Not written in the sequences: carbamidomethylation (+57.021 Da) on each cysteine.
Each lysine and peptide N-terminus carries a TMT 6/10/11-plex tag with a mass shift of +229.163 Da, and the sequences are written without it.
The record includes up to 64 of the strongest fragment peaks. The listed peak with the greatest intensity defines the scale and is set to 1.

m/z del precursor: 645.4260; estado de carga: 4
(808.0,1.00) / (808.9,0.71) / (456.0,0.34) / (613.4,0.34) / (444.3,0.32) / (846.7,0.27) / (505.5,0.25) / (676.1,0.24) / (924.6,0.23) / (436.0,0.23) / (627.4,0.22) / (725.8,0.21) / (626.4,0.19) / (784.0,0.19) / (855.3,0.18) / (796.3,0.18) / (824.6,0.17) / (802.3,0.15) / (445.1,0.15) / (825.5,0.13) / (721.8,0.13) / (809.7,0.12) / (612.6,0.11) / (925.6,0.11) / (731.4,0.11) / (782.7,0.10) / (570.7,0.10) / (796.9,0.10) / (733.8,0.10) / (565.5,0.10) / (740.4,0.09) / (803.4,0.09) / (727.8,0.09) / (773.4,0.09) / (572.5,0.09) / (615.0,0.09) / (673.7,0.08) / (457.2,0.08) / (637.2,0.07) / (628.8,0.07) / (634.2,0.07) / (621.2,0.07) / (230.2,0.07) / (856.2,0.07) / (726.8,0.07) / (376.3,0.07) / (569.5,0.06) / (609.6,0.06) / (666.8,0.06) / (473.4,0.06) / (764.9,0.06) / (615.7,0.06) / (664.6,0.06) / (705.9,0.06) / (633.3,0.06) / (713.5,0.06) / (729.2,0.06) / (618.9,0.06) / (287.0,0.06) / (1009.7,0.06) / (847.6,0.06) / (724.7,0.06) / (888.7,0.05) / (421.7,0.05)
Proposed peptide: GLLKPGLNVVLEGPKK [0.99]
Mods: only the fixed ones
Formula: C109[13C]16H216N24[15N]4O28
Monoisotopic mass: 2577.6757 Da
Mass error: -0.3 ppm
Share of listed intensity explained: 26%
Bond coverage: 8 of 15
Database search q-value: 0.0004
Protein's organism: Homo sapiens
Observed mass: 2577.675 Da
Ions assigned: 376.3 is y(1) +K, 733.8 is y(2) +K, 444.3 is y(4)++ +GP, 565.5 is y(6)++ +LE, 615.0 is y(7)++ +V, 664.6 is y(8)++ +V, 721.8 is y(9)++ +N, 855.3 is y(12)++ +PGL, 570.7 is y(12)+++, 436.0 is b(4)++, 569.5 is b(7)++ +PGL, 626.4 is b(8)++ +N, 676.1 is b(9)++ +V, 725.8 is b(10)++ +V, 846.7 is b(12)++ +LE

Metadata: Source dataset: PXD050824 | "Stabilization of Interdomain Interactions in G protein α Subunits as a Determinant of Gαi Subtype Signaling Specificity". Taxon: Homo sapiens. enzyme=trypsin. The measurements used Orbitrap Fusion as the mass spectrometer and CID for fragmentation. Fragments were measured at unit resolution, so match them within 0.5 m/z.